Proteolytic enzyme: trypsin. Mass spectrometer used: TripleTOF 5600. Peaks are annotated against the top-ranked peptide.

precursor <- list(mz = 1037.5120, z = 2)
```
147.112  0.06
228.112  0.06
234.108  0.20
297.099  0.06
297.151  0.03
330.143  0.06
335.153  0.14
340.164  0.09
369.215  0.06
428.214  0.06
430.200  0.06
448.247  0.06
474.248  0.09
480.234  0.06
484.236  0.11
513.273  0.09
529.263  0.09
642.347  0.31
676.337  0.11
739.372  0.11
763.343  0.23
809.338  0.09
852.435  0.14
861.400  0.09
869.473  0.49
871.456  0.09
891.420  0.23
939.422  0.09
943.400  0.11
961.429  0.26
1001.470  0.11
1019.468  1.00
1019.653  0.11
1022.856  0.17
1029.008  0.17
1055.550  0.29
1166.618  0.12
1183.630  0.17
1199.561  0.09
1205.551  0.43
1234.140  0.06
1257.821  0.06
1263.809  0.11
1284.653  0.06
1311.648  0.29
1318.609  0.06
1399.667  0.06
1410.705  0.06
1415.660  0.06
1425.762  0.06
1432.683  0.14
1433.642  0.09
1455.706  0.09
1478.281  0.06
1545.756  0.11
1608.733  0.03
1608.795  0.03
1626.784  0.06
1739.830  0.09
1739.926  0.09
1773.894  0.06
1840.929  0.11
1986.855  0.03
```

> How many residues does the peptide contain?
Number of residues: 19.

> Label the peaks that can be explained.
y(2) (234.108), y(3) (335.153), y(4) (448.247), y(7) (676.337), y(8) (763.343), y(9) (891.420), y(10) (1019.468), y(11) (1205.551), y(12) (1318.609), y(13) (1432.683), y(14) (1545.756), y(16) (1773.894), b(5) (529.263), b(6) (642.347), b(8) (869.473), b(9) (1055.550), b(10) (1183.630), b(11) (1311.648), b(13) (1455.706), b(15) (1626.784), b(16) (1739.830), b(17) (1840.929), y(10)-H2O (1001.470), y(13)-NH3 (1415.660), b(7)-NH3 (739.372), b(8)-NH3 (852.435), b(10)-NH3 (1166.618), b(15)-H2O (1608.795), parent-NH3^2+ (1029.008), int QSGG (330.143)

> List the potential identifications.
QATDIINLWQQSGGNLTSQ
P(correct): 0.95
Other contenders: -

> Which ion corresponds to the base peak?
m/z 1019.468 is y(10): the last 10 residues (QQSGGNLTSQ), charge 1+.

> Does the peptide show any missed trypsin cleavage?
No site was missed.

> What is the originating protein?
Small ribosomal subunit protein cS23z (At1g68590, Q9SX22), residues 148 to 166; number of other genes with the same peptide: 1.

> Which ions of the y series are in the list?
y2, y3, y4, y7, y8, y9, y10, y11, y12, y13, y14 and y16.